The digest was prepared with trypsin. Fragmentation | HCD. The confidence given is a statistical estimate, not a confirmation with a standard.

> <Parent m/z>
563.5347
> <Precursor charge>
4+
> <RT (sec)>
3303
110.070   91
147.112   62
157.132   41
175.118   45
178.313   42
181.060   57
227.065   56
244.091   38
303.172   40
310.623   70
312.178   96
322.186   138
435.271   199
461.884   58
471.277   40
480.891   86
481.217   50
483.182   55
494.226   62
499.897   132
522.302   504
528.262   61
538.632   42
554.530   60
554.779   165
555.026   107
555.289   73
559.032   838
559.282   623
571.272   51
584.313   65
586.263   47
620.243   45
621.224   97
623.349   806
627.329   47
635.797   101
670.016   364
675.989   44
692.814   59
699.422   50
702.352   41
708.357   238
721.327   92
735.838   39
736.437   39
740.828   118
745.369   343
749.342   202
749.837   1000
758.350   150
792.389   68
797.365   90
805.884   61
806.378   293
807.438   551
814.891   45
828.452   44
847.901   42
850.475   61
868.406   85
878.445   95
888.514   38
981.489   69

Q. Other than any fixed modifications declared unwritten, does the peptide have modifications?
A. Nope.

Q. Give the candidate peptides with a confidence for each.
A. QDGAEHPERPAVNGGITSIFR, very high, 99%

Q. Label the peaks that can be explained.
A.
110.07,Imm-H
175.12,y1
227.07,b2-NH3
244.09,b2
303.17,y5-H2O 2+
310.62,b6-H2O 2+
312.18,y5 2+
322.19,y2
435.27,y3
483.18,b5-H2O
522.30,y4
538.63,y15 3+
559.03,prec-H2O 4+
559.28,prec-NH3 4+
584.31,y16 3+
586.26,b11-NH3 2+
620.24,b6-H2O
621.22,b6-NH3
623.35,y5
627.33,y17 3+
635.80,b12-NH3 2+
670.02,y19 3+
692.81,b13-NH3 2+
708.36,y20 3+
721.33,b14-NH3 2+
736.44,y6
749.34,b15-H2O 2+
749.84,b15-NH3 2+
758.35,b15 2+
805.88,b16-H2O 2+
806.38,b16-NH3 2+
807.44,y15 2+
814.89,b16 2+
850.48,y8

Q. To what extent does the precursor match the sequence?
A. Compared with the calculated m/z (563.5358), the error amounts to -2.0 ppm.

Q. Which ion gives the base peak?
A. m/z 749.837, ion b15-NH3 2+, the first 15 residues (QDGAEHPERPAVNGG), charge 2+ after loss of ammonia.

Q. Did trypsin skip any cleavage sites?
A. Zero missed sites.

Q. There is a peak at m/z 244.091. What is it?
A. What appears at m/z 244.091 is b2, namely the first 2 residues (QD), charge 1+.